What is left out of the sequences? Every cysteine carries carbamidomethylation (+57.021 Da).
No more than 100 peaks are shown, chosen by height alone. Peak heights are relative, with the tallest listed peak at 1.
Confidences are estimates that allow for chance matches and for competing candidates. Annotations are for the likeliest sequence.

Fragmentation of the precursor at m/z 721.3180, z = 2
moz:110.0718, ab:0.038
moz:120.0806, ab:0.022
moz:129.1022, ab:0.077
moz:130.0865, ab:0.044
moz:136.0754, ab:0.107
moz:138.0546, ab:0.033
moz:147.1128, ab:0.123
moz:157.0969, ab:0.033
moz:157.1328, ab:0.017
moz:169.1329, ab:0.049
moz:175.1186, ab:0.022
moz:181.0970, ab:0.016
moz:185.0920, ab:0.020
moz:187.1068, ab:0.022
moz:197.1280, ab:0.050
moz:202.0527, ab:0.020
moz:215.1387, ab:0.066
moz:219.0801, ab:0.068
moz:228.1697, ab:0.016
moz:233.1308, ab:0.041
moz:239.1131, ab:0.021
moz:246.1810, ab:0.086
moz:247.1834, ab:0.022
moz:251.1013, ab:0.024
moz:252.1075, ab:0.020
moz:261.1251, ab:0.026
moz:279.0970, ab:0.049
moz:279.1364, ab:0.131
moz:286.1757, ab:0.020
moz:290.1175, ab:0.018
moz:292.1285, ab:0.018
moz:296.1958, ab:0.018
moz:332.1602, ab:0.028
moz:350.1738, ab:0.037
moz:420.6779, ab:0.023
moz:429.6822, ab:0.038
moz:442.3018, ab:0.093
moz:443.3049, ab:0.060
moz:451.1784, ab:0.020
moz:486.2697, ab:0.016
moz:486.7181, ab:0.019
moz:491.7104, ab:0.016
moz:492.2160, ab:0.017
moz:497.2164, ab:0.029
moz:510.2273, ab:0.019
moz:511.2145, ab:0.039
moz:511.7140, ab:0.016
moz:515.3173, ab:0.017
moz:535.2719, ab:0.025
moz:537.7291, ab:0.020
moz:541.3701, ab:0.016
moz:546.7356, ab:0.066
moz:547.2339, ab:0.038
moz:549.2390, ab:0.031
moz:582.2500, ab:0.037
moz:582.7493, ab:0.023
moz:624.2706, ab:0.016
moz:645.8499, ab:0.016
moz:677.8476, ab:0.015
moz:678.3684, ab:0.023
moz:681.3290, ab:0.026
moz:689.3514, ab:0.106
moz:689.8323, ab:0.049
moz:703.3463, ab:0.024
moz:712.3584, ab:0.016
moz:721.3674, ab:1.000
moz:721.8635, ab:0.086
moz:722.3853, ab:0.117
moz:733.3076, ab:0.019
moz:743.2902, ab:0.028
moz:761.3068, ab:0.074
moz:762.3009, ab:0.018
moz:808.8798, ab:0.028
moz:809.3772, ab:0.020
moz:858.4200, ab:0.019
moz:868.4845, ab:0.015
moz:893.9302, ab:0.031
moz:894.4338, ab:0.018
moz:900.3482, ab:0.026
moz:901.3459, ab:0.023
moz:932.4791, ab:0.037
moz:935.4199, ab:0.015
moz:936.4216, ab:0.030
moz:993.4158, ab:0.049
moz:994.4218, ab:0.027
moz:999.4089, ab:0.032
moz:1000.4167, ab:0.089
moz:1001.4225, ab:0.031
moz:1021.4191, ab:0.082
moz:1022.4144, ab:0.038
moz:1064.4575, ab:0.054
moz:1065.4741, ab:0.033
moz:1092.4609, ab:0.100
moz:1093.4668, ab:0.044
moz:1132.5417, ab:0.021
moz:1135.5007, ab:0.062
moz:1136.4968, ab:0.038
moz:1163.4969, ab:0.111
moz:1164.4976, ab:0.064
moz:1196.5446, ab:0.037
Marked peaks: [(279.1364, "y2+"), (1163.4969, "b11+"), (136.0754, "imm(Y)"), (1092.4609, "b10+"), (1021.4191, "b9+"), (761.3068, "b7+"), (215.1387, "y2-CH4SO+"), (546.7356, "b10++"), (1164.4976, "b11+ isotope"), (1135.5007, "a11+"), (1064.4575, "a10+"), (1093.4668, "b10+ isotope"), (511.2145, "b9++"), (547.2339, "b10++ isotope"), (1022.4144, "b9+ isotope"), (429.6822, "b8++"), (1136.4968, "a11+ isotope"), (350.1738, "y3+"), (582.2500, "b11++"), (743.2902, "b7-H2O+"), (332.1602, "int PYA"), (681.3290, "y6+"), (261.1251, "y2-H2O+"), (420.6779, "b8-H2O++"), (582.7493, "b11++ isotope"), (286.1757, "y3-CH4SO+"), (537.7291, "b10-H2O++"), (733.3076, "a7+"), (290.1175, "int AAM(+15.99)"), (511.7140, "b9++ isotope")]
Leading candidate: ADRDESSPYAAM(+15.99)L
Reliability: toss-up, 60%
Alternatives: none of these [toss-up, 40%]

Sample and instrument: Protease: trypsin. Dissociation method: HCD.